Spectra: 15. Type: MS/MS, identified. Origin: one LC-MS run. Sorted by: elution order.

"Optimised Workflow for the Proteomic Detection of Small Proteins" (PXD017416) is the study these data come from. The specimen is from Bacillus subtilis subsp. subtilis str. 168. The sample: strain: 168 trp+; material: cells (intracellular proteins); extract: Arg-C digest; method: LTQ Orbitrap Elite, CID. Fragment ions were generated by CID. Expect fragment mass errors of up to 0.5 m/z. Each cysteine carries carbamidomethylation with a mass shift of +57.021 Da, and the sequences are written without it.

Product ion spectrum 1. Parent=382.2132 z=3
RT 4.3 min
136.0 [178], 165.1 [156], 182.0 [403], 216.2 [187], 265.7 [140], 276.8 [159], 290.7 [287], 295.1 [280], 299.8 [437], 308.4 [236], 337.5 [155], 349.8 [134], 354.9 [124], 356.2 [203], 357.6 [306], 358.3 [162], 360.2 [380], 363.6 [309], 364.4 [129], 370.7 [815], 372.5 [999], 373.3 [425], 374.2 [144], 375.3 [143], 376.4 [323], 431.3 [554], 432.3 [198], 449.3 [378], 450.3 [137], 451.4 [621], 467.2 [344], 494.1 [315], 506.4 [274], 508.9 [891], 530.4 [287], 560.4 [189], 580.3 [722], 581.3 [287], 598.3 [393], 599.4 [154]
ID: KDHYAVAGKR
ID confidence: secure, 99%
Competing matches: n/a
Monoisotopic mass: 1143.6149 Da
Intensity explained: 33%
Species: Bacillus subtilis
Annotation:
- y9 2+, 508.9
- y8 2+, 451.4
- y4, 431.3
- y3, 360.2
- precursor-H2O 3+, 376.4
- b6 2+, 357.6
- y5, 530.4
- b5 2+, 308.4
- y4 isotope, 432.3
- a2 or y4 2+, 216.2
- immonium Y, 136.0
- y5 2+, 265.7

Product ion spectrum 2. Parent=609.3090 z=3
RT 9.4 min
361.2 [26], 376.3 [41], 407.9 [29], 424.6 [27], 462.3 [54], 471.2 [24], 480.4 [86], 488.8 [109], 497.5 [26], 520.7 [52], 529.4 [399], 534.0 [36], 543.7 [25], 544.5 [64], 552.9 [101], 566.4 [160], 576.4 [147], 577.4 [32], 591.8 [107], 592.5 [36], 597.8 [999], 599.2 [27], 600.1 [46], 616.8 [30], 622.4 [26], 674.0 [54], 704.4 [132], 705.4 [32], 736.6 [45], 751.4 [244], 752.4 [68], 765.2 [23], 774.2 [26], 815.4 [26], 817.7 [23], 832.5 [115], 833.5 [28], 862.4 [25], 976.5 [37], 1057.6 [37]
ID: EPKREEPQQQNTVSR
ID confidence: secure, 99%
Competing matches: n/a
Monoisotopic mass: 1824.9078 Da
Intensity explained: 48%
Species: Bacillus subtilis
Annotation:
- y9 2+, 529.4
- b6-H2O, 751.4
- y14 3+, 566.4
- y5, 576.4
- y6, 704.4
- y7, 832.5
- b8-H2O 2+, 488.8
- b9-H2O 2+, 552.9
- y4, 462.3
- y12 2+, 736.6
- y9, 1057.6
- b8-H2O, 976.5
- y5 isotope, 577.4
- y6 isotope, 705.4
- y7 isotope, 833.5
- y7-NH3, 815.4
- b5-H2O, 622.4

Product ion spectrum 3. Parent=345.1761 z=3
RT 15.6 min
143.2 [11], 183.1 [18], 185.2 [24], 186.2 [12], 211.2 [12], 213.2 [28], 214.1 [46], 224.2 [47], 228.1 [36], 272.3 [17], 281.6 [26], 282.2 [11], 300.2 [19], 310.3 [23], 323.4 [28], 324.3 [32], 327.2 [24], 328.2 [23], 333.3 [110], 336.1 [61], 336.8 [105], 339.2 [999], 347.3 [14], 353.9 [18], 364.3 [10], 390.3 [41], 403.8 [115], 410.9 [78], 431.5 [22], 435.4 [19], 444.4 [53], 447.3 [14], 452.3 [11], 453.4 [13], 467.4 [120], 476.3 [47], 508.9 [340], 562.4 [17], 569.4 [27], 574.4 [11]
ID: QVIMDHYK
ID confidence: secure, 99%
Competing matches: n/a
Monoisotopic mass: 1032.5063 Da
Intensity explained: 47%
Species: Bacillus subtilis
Annotation:
- precursor-H2O 3+, 339.2
- y6 2+, 403.8
- y3 2+, 224.2
- b2, 228.1
- y4 2+, 281.6
- y2, 310.3

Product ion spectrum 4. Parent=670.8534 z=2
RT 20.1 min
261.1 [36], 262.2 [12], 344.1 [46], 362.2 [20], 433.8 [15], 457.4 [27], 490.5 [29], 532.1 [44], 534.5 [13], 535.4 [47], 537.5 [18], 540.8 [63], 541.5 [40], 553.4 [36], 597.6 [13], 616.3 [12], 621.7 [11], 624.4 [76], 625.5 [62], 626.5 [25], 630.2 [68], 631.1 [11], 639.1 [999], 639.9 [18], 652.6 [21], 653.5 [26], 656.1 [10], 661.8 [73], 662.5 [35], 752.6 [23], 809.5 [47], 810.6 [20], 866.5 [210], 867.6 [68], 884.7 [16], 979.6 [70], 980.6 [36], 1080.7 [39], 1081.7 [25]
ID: M(ox)LTIGGKSFQSR
ID confidence: secure, 99%
Competing matches: n/a
Monoisotopic mass: 1339.6918 Da
Intensity explained: 32%
Species: Bacillus subtilis
Annotation:
- y8, 866.5
- y5, 624.4
- y9, 979.6
- y8 isotope, 867.6
- y7, 809.5
- b3-H2O, 344.1
- y10, 1080.7
- b2, 261.1
- y9 isotope, 980.6
- y9 2+, 490.5
- b4-H2O, 457.4
- y10 isotope, 1081.7
- y6, 752.6
- y7 isotope, 810.6
- b3, 362.2
- y4, 537.5

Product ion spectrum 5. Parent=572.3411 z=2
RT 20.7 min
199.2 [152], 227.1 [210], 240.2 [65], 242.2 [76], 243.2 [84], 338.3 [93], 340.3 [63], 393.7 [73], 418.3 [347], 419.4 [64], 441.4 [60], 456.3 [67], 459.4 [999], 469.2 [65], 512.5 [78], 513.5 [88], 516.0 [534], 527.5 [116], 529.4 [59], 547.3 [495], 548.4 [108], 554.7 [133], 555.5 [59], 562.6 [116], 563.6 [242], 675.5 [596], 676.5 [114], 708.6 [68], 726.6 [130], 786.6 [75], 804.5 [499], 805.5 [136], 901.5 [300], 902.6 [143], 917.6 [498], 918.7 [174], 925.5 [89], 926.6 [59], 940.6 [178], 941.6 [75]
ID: LLLEKEGVSR
ID confidence: secure, 99%
Competing matches: n/a
Monoisotopic mass: 1142.6659 Da
Intensity explained: 76%
Species: Bacillus subtilis
Annotation:
- y8 2+, 459.4
- y6, 675.5
- y9 2+, 516.0
- y7, 804.5
- y8, 917.6
- y5, 547.3
- y4, 418.3
- precursor-H2O 2+, 563.6
- b2, 227.1
- y8 isotope, 918.7
- a2, 199.2
- y7 isotope, 805.5
- b6, 726.6
- y6 isotope, 676.5
- y5 isotope, 548.4
- y6 2+, 338.3
- y7-H2O, 786.6
- y7-H2O 2+, 393.7
- b6-H2O, 708.6
- y4 isotope, 419.4
- b3, 340.3
- a4, 441.4
- y5-H2O, 529.4

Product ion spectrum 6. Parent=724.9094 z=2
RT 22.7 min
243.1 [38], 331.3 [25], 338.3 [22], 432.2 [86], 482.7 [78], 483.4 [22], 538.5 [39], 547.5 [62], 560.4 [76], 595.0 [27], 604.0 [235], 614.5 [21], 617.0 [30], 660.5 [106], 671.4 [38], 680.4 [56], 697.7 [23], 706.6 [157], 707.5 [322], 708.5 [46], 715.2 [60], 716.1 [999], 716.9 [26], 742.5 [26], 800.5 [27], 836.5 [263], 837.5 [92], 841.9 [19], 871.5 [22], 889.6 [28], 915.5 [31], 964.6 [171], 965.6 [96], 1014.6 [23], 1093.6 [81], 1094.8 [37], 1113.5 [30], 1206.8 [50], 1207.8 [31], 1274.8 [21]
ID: EILEKEFKTGVR
ID confidence: secure, 99%
Competing matches: n/a
Monoisotopic mass: 1447.8035 Da
Intensity explained: 82%
Species: Bacillus subtilis
Annotation:
- precursor-H2O 2+, 716.1
- y6, 707.5
- y7, 836.5
- y10 2+, 604.0
- y8, 964.6
- y11 2+, 660.5
- y8 isotope, 965.6
- y7 isotope, 837.5
- y4, 432.2
- y9, 1093.6
- y5, 560.4
- y9 2+, 547.5
- y10, 1206.8
- y6 isotope, 708.5
- y9-H2O 2+, 538.5
- b2, 243.1
- y9 isotope, 1094.8
- y10 isotope, 1207.8
- b7, 889.6
- y10-H2O 2+, 595.0
- b6, 742.5
- y3, 331.3
- b3-H2O, 338.3
- b7-H2O, 871.5
- b11, 1274.8

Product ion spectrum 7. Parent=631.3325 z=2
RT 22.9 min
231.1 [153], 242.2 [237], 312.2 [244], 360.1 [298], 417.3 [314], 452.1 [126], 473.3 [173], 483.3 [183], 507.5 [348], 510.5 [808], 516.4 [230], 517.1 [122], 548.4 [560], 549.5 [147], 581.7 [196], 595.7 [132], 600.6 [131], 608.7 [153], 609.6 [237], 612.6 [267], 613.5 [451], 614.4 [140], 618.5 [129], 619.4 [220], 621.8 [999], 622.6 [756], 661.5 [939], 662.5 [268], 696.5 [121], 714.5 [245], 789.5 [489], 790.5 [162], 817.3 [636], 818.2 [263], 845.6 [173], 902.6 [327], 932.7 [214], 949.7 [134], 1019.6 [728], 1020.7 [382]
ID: TEELKLMGANR
ID confidence: secure, 99%
Competing matches: n/a
Monoisotopic mass: 1260.6496 Da
Intensity explained: 37%
Species: Bacillus subtilis
Annotation:
- y6, 661.5
- y5, 548.4
- y7, 789.5
- y8, 902.6
- y4, 417.3
- b3 or y3, 360.1
- y6 isotope, 662.5
- b6, 714.5
- y9 2+, 516.4
- b7, 845.6
- b4, 473.3
- y7 isotope, 790.5
- b2, 231.1
- y5 isotope, 549.5
- y8 2+ or b8 2+, 452.1
- b6-H2O, 696.5

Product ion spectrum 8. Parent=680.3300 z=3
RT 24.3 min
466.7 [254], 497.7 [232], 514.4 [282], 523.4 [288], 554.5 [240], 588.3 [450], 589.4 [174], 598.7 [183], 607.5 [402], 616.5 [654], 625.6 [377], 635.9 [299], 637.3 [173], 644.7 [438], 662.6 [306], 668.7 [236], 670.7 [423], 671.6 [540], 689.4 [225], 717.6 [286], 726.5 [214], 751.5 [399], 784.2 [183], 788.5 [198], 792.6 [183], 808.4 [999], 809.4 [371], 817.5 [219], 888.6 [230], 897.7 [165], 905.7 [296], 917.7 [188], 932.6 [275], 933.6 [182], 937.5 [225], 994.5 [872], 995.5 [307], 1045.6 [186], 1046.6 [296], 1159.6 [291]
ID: TQKTEQTDIGEGYDNLAR
ID confidence: secure, 99%
Competing matches: n/a
Monoisotopic mass: 2037.9603 Da
Intensity explained: 73%
Species: Bacillus subtilis
Annotation:
- y7, 808.4
- y9, 994.5
- b11 2+, 616.5
- y5 or b5, 588.3
- b12 2+, 644.7
- b11-H2O 2+, 607.5
- y6, 751.5
- y7 isotope, 809.4
- y9 isotope, 995.5
- y12 2+, 662.6
- b12-H2O 2+, 635.9
- y16 2+, 905.7
- b9 2+, 523.4
- b13-H2O 2+ or y13-H2O 2+, 717.6
- b9-H2O 2+, 514.4
- b8, 932.6
- b8 2+, 466.7
- y10 2+, 554.5
- y9 2+, 497.7
- b16-H2O 2+, 888.6
- y8, 937.5
- b7, 817.5
- y13 2+ or b13 2+, 726.5
- b9, 1045.6
- b14 2+, 784.2
- b8 isotope, 933.6
- b16 2+, 897.7

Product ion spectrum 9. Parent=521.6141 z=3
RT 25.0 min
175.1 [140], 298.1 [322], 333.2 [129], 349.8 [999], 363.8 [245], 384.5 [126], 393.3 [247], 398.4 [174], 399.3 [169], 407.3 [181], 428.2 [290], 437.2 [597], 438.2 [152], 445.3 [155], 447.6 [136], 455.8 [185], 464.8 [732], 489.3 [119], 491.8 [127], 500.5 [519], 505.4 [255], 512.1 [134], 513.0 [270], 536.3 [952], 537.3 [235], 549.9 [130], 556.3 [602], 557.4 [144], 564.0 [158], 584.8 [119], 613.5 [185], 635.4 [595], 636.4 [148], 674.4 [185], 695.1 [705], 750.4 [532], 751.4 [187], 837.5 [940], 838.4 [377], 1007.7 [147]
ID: RAAEKGISDVVFDR
ID confidence: secure, 99%
Competing matches: n/a
Monoisotopic mass: 1561.8213 Da
Intensity explained: 68%
Species: Bacillus subtilis
Annotation:
- y4, 536.3
- y7, 837.5
- b9 2+, 464.8
- b13 2+, 695.1
- b5, 556.3
- y3, 437.2
- y5, 635.4
- y6, 750.4
- y7 isotope, 838.4
- b4, 428.2
- b10-H2O 2+, 505.4
- b7 2+, 363.8
- y4 isotope, 537.3
- y6 isotope, 751.4
- b9-H2O 2+, 455.8
- b8 2+, 407.3
- b8-H2O 2+, 398.4
- b11 2+, 564.0
- y3 isotope, 438.2
- y5 isotope, 636.4
- y9, 1007.7
- b5 isotope, 557.4
- y1, 175.1

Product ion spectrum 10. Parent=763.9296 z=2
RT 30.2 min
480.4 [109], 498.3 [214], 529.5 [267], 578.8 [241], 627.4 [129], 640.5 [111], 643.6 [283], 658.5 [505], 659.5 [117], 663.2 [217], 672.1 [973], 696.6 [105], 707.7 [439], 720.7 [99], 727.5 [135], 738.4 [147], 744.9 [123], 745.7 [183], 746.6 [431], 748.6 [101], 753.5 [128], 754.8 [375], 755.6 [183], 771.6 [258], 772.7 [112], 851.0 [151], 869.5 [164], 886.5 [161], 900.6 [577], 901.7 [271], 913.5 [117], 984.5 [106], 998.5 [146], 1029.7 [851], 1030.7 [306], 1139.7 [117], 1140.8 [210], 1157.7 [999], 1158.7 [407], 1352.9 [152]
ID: LAGKQEEIEQLIR
ID confidence: secure, 99%
Competing matches: n/a
Monoisotopic mass: 1525.8464 Da
Intensity explained: 77%
Species: Bacillus subtilis
Annotation:
- y9, 1157.7
- y11 2+, 672.1
- y8, 1029.7
- y7, 900.6
- y5, 658.5
- y12 2+, 707.7
- y9 isotope, 1158.7
- precursor-H2O 2+, 754.8
- y8 isotope, 1030.7
- y10 2+, 643.6
- y7 isotope, 901.7
- y4, 529.5
- y6, 771.6
- b5, 498.3
- y9-NH3, 1140.8
- b8, 869.5
- b12, 1352.9
- b7-H2O, 738.4
- b9, 998.5
- b6, 627.4
- y9-H2O, 1139.7
- y5 isotope, 659.5
- y6 isotope, 772.7
- y5-H2O, 640.5
- b5-H2O, 480.4

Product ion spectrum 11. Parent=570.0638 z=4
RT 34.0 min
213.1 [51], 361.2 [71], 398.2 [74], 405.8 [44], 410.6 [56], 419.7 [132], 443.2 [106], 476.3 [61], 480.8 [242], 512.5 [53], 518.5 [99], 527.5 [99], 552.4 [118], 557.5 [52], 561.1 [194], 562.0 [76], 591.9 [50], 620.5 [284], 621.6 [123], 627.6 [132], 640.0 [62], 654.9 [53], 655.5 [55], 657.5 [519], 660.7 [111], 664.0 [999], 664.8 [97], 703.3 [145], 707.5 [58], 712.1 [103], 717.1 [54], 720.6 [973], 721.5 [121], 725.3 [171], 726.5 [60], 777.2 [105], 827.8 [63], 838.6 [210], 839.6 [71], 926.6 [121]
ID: GLKVPETLLSGNHAKIEEWR
ID confidence: secure, 99%
Competing matches: n/a
Monoisotopic mass: 2276.2277 Da
Intensity explained: 63%
Species: Bacillus subtilis
Annotation:
- y11 2+, 664.0
- y12 2+, 720.6
- y10 2+, 620.5
- y12 3+, 480.8
- b8, 838.6
- b7, 725.3
- y18 3+, 703.3
- b8 2+, 419.7
- y16 3+, 627.6
- y17 3+, 660.7
- y13 2+, 777.2
- y13 3+, 518.5
- b4, 398.2
- b8 isotope, 839.6
- y2, 361.2
- b9 2+, 476.3
- y9 2+, 591.9

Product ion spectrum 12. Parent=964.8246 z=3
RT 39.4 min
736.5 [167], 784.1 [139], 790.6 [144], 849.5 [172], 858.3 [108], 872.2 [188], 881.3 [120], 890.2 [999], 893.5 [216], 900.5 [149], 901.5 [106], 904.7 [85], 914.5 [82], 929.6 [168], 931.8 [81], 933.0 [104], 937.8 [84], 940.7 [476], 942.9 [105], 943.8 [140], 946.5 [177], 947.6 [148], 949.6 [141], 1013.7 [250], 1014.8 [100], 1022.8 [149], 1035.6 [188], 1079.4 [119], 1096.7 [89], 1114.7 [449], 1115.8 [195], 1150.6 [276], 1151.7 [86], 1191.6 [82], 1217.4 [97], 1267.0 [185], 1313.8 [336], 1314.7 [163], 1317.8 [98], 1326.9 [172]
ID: MKTVKVNIVTPDGPVYDADIEM(ox)VSVR
ID confidence: probable, 90%
Competing matches: n/a
Monoisotopic mass: 2891.4773 Da
Intensity explained: 74%
Species: Bacillus subtilis
Annotation:
- y16 2+, 890.2
- y17 2+, 940.7
- b10, 1114.7
- y11, 1313.8
- y10, 1150.6
- b9, 1013.7
- b10 isotope, 1115.8
- y9, 1035.6
- b16 2+, 872.2
- y23 2+ or b23 2+, 1267.0
- y8-H2O, 946.5
- y7, 849.5
- b12, 1326.9
- b17 2+, 929.6
- y6, 736.5
- y11 isotope, 1314.7
- b19 2+, 1022.8
- b15 2+, 790.6
- y14 2+, 784.1
- b20 2+, 1079.4
- b9 isotope, 1014.8
- y22 2+ or b22 2+, 1217.4
- y10 isotope, 1151.7

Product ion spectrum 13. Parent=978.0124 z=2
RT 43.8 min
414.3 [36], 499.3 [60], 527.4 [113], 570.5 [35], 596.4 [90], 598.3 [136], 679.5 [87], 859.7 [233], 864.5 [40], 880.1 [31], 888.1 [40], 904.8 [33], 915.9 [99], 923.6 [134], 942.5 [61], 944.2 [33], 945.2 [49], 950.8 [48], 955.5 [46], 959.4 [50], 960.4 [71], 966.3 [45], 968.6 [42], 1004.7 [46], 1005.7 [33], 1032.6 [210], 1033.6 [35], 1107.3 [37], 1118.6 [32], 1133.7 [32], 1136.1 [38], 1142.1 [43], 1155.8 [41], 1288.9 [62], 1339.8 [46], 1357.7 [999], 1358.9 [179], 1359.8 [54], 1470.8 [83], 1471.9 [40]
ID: VKAWIPIDGTYDLGPGPR
ID confidence: probable, 90%
Competing matches: n/a
Monoisotopic mass: 1954.0312 Da
Intensity explained: 58%
Species: Bacillus subtilis
Annotation:
- y13, 1357.7
- y10, 1032.6
- y13 isotope, 1358.9
- b5, 598.3
- b8, 923.6
- y6, 596.4
- y13 2+, 679.5
- y14, 1470.8
- y13-H2O, 1339.8
- y16 2+, 864.5
- y14 isotope, 1471.9
- a5, 570.5
- y10 isotope, 1033.6

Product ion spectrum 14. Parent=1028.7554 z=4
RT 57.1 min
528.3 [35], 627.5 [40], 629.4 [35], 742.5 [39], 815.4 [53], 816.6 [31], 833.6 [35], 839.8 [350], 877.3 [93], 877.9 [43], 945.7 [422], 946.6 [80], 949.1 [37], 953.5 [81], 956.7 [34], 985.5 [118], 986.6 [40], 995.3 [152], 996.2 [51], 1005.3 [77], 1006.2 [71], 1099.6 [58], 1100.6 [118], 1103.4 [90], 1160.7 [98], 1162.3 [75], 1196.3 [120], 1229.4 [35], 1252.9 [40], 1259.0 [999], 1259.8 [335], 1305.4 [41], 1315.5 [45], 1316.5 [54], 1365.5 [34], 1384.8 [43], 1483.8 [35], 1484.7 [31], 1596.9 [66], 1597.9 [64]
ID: ISPMVTWGINPGMVLPVDSEVPAPESFSAEDDKKEAIR
ID confidence: probable, 90%
Competing matches: n/a
Monoisotopic mass: 4111.0282 Da
Intensity explained: 69%
Species: Bacillus subtilis
Annotation:
- y23 2+, 1259.0
- y17 2+, 945.7
- y23 3+, 839.8
- y18 2+, 995.3
- b23 2+ or b11, 1196.3
- b9, 985.5
- y21 2+ or b22 2+, 1160.7
- y24 3+, 877.3
- y9 or y20 2+, 1103.4
- y28 3+, 1005.3
- b15, 1596.9
- b15 isotope, 1597.9
- b10, 1099.6
- b7, 815.4
- b13, 1384.8
- b9 isotope, 986.6
- b5, 528.3
- b14, 1483.8
- b6, 629.4
- b14 isotope, 1484.7

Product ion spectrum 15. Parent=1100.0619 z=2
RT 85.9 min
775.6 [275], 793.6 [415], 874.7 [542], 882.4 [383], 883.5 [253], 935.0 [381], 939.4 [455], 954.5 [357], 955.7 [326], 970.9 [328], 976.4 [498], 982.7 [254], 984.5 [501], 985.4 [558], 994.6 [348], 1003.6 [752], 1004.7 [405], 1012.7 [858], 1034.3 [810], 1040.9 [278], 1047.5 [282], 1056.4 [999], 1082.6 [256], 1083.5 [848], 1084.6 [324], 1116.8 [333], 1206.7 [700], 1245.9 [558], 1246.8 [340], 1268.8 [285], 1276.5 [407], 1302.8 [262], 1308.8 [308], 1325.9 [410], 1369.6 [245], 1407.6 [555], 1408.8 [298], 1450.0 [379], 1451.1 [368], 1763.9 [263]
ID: KLYVGDVVEIEGFGSFQVVN
ID confidence: secure, 99%
Competing matches: n/a
Monoisotopic mass: 2198.1259 Da
Intensity explained: 40%
Species: Bacillus subtilis
Annotation:
- y10, 1083.5
- b19 2+, 1034.3
- b9, 1003.6
- b11, 1245.9
- b8, 874.7
- y12, 1325.9
- b9 isotope, 1004.7
- b13, 1450.0
- b13 isotope, 1451.1
- y9, 954.5
- b11 isotope, 1246.8
- b10, 1116.8
- y10 isotope, 1084.6
- b7, 775.6
- b12, 1302.8